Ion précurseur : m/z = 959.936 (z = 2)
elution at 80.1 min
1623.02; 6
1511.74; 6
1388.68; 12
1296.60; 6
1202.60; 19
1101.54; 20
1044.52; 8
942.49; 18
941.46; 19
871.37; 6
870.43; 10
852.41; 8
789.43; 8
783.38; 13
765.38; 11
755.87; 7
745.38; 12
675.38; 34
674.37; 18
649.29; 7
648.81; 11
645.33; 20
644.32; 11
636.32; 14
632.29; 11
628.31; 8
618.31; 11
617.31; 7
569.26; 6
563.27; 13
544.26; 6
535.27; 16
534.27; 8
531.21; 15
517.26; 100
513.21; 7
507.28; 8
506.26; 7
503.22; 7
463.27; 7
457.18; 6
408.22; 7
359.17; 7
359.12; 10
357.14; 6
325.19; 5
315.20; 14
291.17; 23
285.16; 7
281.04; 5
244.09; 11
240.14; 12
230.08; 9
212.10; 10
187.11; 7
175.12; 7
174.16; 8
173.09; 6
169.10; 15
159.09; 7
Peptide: TADNEWTGGEILDPESGK (0.99)
Intensity explained: 36% | Bond coverage: 9 of 17 | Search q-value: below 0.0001 | Observed mass: 1917.857 Da | Order not shown by the fragments: T1-A2, D3-E5, G9-I11, P14-E15, S16-K18
Ion assignments:
immonium W	159.09
b2	173.09
y2-NH3	187.11
GGE internal	244.09
y3	291.17
DNE internal	359.12
y5	517.26
b5	531.21
y6	632.29
y7	745.38
y10	1044.52
y11	1101.54
y12	1202.60
y13	1388.68

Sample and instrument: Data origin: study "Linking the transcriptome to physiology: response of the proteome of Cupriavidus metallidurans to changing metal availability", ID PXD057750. organism=Cupriavidus metallidurans CH34. Digestion enzyme: trypsin. Tandem mass spectra were obtained on Orbitrap Exploris 480 by means of HCD fragmentation.